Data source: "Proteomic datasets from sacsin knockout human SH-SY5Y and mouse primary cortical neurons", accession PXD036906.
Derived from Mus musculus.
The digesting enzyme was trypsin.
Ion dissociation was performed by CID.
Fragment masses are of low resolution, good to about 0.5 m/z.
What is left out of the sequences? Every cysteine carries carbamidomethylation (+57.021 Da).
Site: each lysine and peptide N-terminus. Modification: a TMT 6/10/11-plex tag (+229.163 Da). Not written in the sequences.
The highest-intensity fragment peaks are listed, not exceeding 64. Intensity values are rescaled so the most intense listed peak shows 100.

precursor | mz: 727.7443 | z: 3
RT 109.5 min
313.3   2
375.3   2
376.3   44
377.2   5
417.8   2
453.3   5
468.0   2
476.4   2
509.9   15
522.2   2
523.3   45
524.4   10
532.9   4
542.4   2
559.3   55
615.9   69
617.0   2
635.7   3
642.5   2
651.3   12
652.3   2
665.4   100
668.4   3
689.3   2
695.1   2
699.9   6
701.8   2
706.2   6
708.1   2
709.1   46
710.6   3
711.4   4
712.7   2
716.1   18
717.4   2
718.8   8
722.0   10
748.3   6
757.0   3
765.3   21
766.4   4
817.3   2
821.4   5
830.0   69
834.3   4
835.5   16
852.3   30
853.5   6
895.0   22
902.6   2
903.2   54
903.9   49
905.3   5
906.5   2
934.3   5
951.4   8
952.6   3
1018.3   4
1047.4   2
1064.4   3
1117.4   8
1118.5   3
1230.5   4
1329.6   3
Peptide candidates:
- CALMEALVLVSNQFK, 99%
Bond coverage: 9 of 14
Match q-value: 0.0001
Protein match: Exportin-5 (Xpo5, Q924C1)
Species: Mus musculus
Order taken from the database: C1-A6
Peaks accounted for: y1 (376.3); y2 (523.3); y3 (651.3); y4 (765.3); y5 (852.3); y6 (951.4); y7 (1064.4); y7++ (532.9); b6 (905.3); b7 (1018.3); b7++ (509.9); b8 (1117.4); b8++ (559.3); b9 (1230.5); b9++ (615.9); b10 (1329.6); b10++ (665.4); b11++ (709.1); b13++ (830.0); b14++ (903.2); y4-NH3 (748.3); y5-NH3 (835.5); y6-NH3 (934.3); b11-H2O++ (699.9); precursor-H2O+++ (722.0); y1 M+1 (377.2); y2 M+1 (524.4); y3 M+1 (652.3); y4 M+1 (766.4); y5 M+1 (853.5); b6 M+1 (906.5); y6 M+1 (952.6); b8 M+1 (1118.5)